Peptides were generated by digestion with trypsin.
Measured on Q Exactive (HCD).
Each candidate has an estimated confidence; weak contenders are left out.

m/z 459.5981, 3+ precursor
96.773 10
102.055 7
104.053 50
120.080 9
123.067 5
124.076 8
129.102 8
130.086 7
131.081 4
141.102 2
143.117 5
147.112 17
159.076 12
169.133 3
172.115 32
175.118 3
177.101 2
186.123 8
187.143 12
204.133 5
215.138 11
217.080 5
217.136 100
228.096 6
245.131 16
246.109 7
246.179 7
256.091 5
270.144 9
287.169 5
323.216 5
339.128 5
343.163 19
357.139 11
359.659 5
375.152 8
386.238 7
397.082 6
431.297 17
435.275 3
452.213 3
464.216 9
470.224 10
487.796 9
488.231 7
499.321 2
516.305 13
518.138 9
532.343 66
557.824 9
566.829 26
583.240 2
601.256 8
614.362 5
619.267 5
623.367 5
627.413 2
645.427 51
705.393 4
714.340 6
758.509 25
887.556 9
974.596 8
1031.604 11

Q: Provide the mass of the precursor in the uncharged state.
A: The calculation (m/z − 1.00728) × 3 returns 1375.772 Da.

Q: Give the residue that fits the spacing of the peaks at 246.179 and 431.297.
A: Measured gap 185.118 versus residue mass 185.116: a match to lysine (K) with carbamidomethylation.

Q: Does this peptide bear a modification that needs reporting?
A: Yes, the peptide has carbamidomethylation on K10.

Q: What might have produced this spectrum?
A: MLTGTDLLTK(+57.02)VK
Match confidence: 90%
Alternative assignments: -

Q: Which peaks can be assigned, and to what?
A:
imm M	104.05
y1-H2O	129.10
y1-NH3	130.09
TG-CO internal	131.08
y1	147.11
TG internal	159.08
LT-CO internal	187.14
LT internal	215.14
TD internal	217.08
a2	217.14
b2	245.13
y2	246.18
TK(+57.02) internal	287.17
y5²⁺	323.22
TGTD internal	375.15
TK(+57.02)V internal	386.24
y3	431.30
y8²⁺	487.80
LTK(+57.02)V internal	499.32
y9²⁺	516.31
y4	532.34
y10-H2O²⁺	557.82
y10²⁺	566.83
b6-H2O	601.26
y11-H2O²⁺	614.36
b6	619.27
y11²⁺	623.37
y5-H2O	627.41
y5	645.43
b7-H2O	714.34
y6	758.51
y9	1031.60

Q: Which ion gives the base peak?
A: The m/z 217.136 peak is a2, meaning the first 2 residues (ML), charge 1+, minus CO.